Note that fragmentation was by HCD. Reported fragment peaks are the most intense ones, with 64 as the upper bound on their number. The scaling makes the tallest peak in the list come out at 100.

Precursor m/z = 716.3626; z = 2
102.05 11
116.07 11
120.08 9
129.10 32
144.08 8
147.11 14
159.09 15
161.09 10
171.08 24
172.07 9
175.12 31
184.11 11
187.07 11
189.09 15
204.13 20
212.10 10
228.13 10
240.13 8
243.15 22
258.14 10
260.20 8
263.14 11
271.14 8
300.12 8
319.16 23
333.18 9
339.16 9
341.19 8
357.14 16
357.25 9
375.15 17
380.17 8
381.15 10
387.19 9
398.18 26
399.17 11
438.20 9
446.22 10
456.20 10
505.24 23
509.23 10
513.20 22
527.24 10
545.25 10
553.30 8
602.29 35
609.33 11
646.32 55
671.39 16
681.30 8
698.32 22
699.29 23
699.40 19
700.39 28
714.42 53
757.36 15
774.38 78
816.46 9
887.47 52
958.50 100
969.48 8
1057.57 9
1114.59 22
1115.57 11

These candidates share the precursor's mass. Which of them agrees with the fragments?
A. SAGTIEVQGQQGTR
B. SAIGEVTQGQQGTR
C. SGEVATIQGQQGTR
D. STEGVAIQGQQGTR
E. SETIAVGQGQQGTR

Answer: D

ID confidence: firm
Peak identities: 102.05 E immonium; 161.09 a2; 171.08 b2-18; 175.12 y1; 187.07 EG internal; 189.09 b2; 228.13 GVA internal; 300.12 b3-18; 333.18 y3; 357.14 b4-18; 375.15 b4; 387.19 TEGV internal; 456.20 b5-18; 527.24 b6-18; 545.25 b6; 646.32 y6; 757.36 y7-17; 774.38 y7; 887.47 y8; 958.50 y9; 1057.57 y10; 1114.59 y11